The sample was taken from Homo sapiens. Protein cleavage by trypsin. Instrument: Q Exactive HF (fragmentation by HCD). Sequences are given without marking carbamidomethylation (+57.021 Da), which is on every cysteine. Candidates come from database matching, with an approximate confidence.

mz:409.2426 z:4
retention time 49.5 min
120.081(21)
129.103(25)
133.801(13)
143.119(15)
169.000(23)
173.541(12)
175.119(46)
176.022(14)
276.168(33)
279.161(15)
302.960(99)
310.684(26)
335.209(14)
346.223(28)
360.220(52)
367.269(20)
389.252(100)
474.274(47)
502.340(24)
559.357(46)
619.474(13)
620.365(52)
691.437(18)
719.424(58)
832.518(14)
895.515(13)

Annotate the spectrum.
175.119: y1 +R, 276.168: y2 +T, 389.252: y3 +I, 502.340: y4 +L, 559.357: y5 +G, 620.365: b6, 310.684: b6²⁺, 719.424: b7 +V, 360.220: b7²⁺, 832.518: b8 +I, 474.274: b9²⁺ +D, 335.209: y6-H2O²⁺, 691.437: a7

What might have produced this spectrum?
HRVVGAVIDQGLITR
Conf.: high

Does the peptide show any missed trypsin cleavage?
The number of missed sites is 1: after R2.

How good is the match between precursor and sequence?
Using the theoretical m/z of 409.2429, one obtains an error of -0.7 ppm.

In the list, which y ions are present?
y1, y2, y3, y4 and y5.